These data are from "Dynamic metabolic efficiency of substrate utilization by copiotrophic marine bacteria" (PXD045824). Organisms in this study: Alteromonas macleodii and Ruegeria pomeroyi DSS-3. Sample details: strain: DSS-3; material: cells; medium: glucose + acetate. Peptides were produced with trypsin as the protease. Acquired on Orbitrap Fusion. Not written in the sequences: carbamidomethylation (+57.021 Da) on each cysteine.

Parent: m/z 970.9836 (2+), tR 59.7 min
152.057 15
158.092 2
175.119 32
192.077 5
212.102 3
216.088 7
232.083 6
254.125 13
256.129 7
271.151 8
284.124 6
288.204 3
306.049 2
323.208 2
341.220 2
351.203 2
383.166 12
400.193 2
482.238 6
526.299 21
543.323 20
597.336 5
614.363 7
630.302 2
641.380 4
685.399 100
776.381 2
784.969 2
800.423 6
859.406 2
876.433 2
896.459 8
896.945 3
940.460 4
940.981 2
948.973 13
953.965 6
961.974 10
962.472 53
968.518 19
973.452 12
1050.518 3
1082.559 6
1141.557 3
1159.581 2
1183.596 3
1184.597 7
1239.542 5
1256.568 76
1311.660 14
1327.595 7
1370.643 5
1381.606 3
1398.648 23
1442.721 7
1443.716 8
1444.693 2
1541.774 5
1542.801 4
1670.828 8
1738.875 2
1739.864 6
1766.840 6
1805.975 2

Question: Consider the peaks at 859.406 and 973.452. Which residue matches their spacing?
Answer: Observed 114.046, residue mass 114.043, matched to asparagine (N).

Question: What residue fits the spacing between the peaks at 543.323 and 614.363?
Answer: The spacing of 71.040 matches alanine (A), whose residue mass is 71.037.

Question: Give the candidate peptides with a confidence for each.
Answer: NREVMGATNPADAAPGTIR (99%)

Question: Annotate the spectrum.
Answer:
158.092: y1-NH3
175.119: y1
212.102: NP internal
254.125: b2-NH3
256.129: PGT internal
271.151: b2
284.124: PAD internal
288.204: y2
383.166: b3-NH3
400.193: b3
482.238: b4-NH3
526.299: y5-NH3
543.323: y5
597.336: y6-NH3
614.363: y6
630.302: b5
685.399: y7
800.423: y8
859.406: b8
961.974: precursor-H2O++
962.472: precursor-NH3++
968.518: y10
973.452: b9
1082.559: y11
1141.557: b11
1183.596: y12
1239.542: b12-NH3
1256.568: b12
1311.660: y14
1327.595: b13
1370.643: a14
1381.606: b14-NH3
1398.648: b14
1442.721: y15
1443.716: y15 isotope
1541.774: y16
1670.828: y17
1766.840: b18